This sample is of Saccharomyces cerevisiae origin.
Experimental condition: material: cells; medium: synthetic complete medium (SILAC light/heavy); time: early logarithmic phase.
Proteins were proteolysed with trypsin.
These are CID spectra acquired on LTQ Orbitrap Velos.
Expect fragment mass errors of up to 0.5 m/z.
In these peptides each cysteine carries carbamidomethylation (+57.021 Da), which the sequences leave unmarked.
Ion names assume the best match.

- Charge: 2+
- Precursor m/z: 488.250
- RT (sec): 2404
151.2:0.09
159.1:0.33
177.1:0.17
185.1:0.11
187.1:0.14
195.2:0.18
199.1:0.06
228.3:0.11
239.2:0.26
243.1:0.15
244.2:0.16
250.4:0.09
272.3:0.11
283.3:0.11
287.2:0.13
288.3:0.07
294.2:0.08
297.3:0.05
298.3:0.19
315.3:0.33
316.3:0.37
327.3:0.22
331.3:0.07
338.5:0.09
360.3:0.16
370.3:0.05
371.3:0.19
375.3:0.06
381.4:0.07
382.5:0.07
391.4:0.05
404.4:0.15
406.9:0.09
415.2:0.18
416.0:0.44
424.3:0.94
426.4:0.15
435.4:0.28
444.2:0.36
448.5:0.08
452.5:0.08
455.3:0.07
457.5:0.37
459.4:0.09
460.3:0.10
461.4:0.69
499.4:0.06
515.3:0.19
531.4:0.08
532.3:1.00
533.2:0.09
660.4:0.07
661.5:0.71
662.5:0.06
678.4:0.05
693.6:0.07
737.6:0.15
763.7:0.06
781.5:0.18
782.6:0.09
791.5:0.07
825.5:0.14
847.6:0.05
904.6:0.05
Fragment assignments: y(1)+ +R[Label:13C(6)15N(4)] (185.1), y(2)+ +L (298.3), y(3)+ +Y (461.4), y(4)+ +A (532.3), y(5)+ +E (661.5), y(5)++ (331.3), y(6)+ +W (847.6), y(6)++ (424.3), y(7)+ +G (904.6), b(3)+ +AGW (315.3), b(4)+ +E (444.2), b(5)+ +A (515.3), b(6)+ +Y (678.4), b(7)+ +L (791.5), b(3)-H2O+ (297.3), b(6)-H2O+ (660.4), a(3)+ (287.2), imm. W (159.1), y(4)+ 13C (533.2), y(5)+ 13C (662.5)
Peptide: AGWEAYLR[Label:13C(6)15N(4)]
Probability: 0.99
Mods: a heavy SILAC label on R8
Explained intensity: 48%
Backbone bonds with an ion: 7 of 7
Precursor neutral mass: 974.485 Da